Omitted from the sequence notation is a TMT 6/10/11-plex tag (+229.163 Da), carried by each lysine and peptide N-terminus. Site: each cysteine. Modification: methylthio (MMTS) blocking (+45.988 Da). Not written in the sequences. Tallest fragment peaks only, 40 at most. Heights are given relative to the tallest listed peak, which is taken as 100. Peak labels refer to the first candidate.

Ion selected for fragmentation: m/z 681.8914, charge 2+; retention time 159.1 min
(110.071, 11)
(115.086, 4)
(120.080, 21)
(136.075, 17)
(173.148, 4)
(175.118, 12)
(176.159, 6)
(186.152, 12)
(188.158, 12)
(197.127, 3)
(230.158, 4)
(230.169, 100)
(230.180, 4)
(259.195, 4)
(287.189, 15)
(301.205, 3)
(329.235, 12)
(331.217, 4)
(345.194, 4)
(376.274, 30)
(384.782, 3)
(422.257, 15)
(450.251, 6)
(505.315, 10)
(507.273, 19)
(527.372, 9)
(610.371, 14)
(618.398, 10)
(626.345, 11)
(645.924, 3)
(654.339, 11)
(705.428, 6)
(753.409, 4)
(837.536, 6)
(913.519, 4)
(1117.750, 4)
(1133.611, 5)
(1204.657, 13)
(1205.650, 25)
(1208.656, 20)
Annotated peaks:
376.274 → y1
610.371 → y3
913.519 → y6
287.189 → b1
450.251 → b2
507.273 → b3
654.339 → b4
753.409 → b5
259.195 → a1
422.257 → a2
626.345 → a4
120.080 → imm F
136.075 → imm Y
230.169 → whole tag
Ranking:
1. GYGFVSFK: 0.99
Precursor mass error: -4.9 ppm
Bonds covered: 6 of 7

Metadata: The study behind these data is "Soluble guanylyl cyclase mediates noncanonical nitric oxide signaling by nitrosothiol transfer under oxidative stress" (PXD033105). Organisms in this study: Mus musculus and Rattus norvegicus. The study asks how soluble guanylyl cyclase (GC1) alpha subunit transfers nitrosothiols to other proteins (transnitrosation) under oxidative stress, including to oxidized thioredoxin 1 and RhoA. Cysteine S-nitrosation targets were identified by TMT-labelled quantitative proteomics with biotin-switch enrichment of modified peptides. enzyme=trypsin. The mass spectrometer was Q Exactive HF.